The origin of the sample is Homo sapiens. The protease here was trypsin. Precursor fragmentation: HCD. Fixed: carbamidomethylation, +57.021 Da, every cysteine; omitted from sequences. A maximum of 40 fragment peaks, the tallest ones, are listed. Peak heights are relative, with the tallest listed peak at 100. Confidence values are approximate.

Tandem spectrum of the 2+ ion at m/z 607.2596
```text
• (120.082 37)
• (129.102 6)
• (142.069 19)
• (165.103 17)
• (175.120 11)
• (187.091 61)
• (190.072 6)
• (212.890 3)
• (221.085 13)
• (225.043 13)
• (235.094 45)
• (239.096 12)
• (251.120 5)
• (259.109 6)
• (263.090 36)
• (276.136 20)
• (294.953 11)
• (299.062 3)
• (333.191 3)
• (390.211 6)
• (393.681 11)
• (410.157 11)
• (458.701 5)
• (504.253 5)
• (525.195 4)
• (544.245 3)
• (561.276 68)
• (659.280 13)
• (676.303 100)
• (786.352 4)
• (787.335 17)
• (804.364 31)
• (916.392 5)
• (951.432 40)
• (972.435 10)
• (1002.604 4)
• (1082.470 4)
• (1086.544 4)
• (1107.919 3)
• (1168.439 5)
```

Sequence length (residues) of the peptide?
It has 11 residues.

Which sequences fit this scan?
MMFQDGNGGTR
Confidence: high, 99%

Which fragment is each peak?
m/z 175.120: y1
m/z 333.191: y3
m/z 390.211: y4
m/z 504.253: y5
m/z 561.276: y6
m/z 676.303: y7
m/z 804.364: y8
m/z 951.432: y9
m/z 1082.470: y10
m/z 263.090: b2
m/z 410.157: b3
m/z 544.245: y6-NH3
m/z 659.280: y7-NH3
m/z 786.352: y8-H2O
m/z 787.335: y8-NH3
m/z 393.681: y8-H2O²⁺
m/z 235.094: a2
m/z 276.136: int. FQ
m/z 120.082: imm F

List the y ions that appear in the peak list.
y1, y3, y4, y5, y6, y7, y8, y9 and y10.

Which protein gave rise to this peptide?
Choline transporter-like protein 5 (SLC44A5, Q8NCS7), residues 199 to 209.

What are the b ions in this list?
b2 and b3.